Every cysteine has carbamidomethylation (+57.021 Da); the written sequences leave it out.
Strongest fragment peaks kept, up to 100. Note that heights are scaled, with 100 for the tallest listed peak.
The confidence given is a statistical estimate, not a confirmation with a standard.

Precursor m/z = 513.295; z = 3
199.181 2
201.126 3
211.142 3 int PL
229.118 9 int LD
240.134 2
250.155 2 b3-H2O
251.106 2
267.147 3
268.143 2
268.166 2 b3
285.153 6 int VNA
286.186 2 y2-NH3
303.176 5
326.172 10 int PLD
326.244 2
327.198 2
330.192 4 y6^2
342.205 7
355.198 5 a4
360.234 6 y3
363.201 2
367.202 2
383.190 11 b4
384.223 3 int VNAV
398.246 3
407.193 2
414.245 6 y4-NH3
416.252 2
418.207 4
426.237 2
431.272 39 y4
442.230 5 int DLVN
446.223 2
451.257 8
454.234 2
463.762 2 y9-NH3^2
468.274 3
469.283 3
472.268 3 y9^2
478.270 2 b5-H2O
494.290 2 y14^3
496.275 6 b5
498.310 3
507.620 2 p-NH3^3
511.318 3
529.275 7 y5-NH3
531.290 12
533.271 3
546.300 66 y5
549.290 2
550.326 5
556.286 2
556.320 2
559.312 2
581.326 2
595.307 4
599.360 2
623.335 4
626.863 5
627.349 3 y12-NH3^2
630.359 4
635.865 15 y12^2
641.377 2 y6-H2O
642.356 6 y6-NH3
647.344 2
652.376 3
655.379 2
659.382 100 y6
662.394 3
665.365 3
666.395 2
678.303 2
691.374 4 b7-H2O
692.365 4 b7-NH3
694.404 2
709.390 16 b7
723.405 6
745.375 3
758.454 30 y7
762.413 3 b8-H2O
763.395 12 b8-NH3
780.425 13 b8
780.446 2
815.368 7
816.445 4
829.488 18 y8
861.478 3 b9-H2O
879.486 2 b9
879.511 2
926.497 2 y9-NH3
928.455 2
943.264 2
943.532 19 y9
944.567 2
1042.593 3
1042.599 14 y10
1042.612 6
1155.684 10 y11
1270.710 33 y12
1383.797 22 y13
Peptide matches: {"GPLDLVNAVLDAGRK": 0.99}
Mods: none
Chemical formula: C67H116N20O21
Matched intensity: 75%
Cleavages seen: 12 of 14
Source protein: DNA gyrase subunit B (gyrB, B8GXQ0)
Location: 720-734
Organism: Caulobacter vibrioides
Neutral mass: 1536.863 Da
Residues whose order the peaks leave open: G13-K15

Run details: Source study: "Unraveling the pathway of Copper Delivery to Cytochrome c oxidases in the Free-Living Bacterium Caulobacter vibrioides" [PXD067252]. Organism(s): Caulobacter vibrioides NA1000. Experimental condition: strain: NA1000; material: whole cells. Cleavage enzyme: trypsin. The mass spectrometer used for acquisition was timsTOF Pro.